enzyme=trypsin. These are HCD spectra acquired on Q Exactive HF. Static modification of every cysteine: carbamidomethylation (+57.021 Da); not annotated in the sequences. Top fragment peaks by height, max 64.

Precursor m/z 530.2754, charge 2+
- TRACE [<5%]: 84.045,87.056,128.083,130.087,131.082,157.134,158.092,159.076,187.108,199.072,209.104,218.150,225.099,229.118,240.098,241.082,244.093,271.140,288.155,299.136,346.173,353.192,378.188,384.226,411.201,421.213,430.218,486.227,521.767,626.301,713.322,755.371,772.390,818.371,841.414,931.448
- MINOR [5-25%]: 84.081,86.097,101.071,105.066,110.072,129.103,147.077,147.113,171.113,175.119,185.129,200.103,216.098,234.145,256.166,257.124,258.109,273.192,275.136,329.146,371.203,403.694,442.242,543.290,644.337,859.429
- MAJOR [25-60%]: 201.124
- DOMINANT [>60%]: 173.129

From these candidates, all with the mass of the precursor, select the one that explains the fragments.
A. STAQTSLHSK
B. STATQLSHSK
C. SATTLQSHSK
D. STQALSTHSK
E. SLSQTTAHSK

The peptide is SLSQTTAHSK (E). Matched b and y ions by option: 3 for A, 3 for B, 4 for C, 3 for D and 11 for E.

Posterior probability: 99%
Fragment annotation:
  147.11 y1
  234.15 y2
  371.20 y3
  442.24 y4
  543.29 y5
  644.34 y6
  772.39 y7
  859.43 y8
  430.22 y8²⁺
  201.12 b2
  288.16 b3
  129.10 y1-H2O
  130.09 y1-NH3
  353.19 y3-H2O
  755.37 y7-NH3
  378.19 y7-NH3²⁺
  841.41 y8-H2O
  421.21 y8-H2O²⁺
  173.13 a2
  521.77 prec-NH3²⁺
  209.10 int. AH
  216.10 int. SQ
  225.10 int. HS
  411.20 int. TTAH
  84.05 Imm-Q-NH3
  84.08 Imm-K-NH3
  86.10 Imm-L/I
  101.07 Imm-Q
  110.07 Imm-H